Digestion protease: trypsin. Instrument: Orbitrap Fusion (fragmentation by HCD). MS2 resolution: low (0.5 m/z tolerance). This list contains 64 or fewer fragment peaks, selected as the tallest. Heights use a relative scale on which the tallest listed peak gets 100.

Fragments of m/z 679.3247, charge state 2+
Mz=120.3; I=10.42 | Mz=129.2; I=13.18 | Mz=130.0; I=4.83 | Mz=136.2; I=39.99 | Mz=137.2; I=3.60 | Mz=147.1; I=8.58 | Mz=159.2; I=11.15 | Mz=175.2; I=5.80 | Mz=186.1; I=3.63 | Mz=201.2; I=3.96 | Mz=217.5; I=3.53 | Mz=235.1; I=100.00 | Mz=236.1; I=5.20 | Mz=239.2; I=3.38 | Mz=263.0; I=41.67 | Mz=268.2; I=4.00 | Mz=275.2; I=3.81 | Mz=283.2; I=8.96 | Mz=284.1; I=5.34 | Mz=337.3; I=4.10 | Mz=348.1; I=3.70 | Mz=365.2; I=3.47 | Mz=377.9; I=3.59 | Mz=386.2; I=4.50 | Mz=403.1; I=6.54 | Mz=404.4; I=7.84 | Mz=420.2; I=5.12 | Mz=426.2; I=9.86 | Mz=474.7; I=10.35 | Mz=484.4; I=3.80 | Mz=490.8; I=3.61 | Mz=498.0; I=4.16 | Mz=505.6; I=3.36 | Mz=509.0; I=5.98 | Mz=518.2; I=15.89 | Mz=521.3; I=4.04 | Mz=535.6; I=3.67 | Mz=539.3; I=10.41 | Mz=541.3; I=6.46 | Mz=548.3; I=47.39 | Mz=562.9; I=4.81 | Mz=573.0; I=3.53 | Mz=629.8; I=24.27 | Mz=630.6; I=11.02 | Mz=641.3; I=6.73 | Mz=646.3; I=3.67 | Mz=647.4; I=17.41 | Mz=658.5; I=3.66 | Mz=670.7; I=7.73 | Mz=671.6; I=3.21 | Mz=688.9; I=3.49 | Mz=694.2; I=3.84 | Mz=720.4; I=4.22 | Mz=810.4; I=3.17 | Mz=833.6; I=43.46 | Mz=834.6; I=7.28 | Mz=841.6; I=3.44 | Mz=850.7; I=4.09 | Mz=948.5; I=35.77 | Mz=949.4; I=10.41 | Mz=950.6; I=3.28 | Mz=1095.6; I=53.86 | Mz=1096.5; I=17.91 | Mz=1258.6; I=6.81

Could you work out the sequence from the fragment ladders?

The neutral mass calculated from the precursor m/z 679.3247 and charge 2+ is 1356.635 Da.

y series, reading in from the C-terminus, initial value water plus a proton (19.018):
y1 147.1: +128.1 = K/Q
y2 275.2: +128.1 = K/Q
y3 403.1: +127.9 = K/Q
y4 518.2: +115.1 = D
y5 647.4: +129.2 = E
y6 833.6: +186.2 = W
y7 948.5: +114.9 = D
y8 1095.6: +147.1 = F
y9 1258.6: +163.0 = Y
The gap from the last y ion to the whole peptide (MH+) is 99.0, which corresponds to V

The matching peptide is VYFDWEDQKK; 1356.635 Da is its calculated mass. The ladders do not distinguish K from Q.

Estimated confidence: very strong
Peaks accounted for:
147.1 → y1
275.2 → y2
403.1 → y3
518.2 → y4
647.4 → y5
833.6 → y6
948.5 → y7
474.7 → y7++
1095.6 → y8
548.3 → y8++
1258.6 → y9
629.8 → y9++
263.0 → b2
129.2 → y1-H2O
386.2 → y3-NH3
539.3 → y8-H2O++
235.1 → a2
120.3 → immonium F
136.2 → immonium Y
159.2 → immonium W
834.6 → y6 13C
949.4 → y7 13C
1096.5 → y8 13C